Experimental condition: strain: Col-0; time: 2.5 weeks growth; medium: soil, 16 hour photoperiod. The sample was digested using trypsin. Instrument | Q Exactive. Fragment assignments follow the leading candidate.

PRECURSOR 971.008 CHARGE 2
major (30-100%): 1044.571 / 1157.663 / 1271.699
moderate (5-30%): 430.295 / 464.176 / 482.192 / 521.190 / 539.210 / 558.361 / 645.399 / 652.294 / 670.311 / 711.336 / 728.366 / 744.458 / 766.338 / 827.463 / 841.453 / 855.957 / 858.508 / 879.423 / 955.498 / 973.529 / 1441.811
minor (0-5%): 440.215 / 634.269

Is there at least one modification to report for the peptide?
Negative.

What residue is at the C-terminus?
Lysine, written K.

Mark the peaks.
[(430.295, "y4"), (558.361, "y5"), (645.399, "y6"), (744.458, "y7"), (858.508, "y8"), (973.529, "y9"), (1044.571, "y10"), (1157.663, "y11"), (1271.699, "y12"), (1441.811, "y14"), (855.957, "y17 2+"), (670.311, "b7"), (482.192, "b5-H2O"), (539.210, "b6-H2O"), (652.294, "b7-H2O"), (766.338, "b8-H2O"), (879.423, "b9-H2O")]

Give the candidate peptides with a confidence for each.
{"ETGPDGLNIADNVSQLIGK": "99%"}

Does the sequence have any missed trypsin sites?
It has none.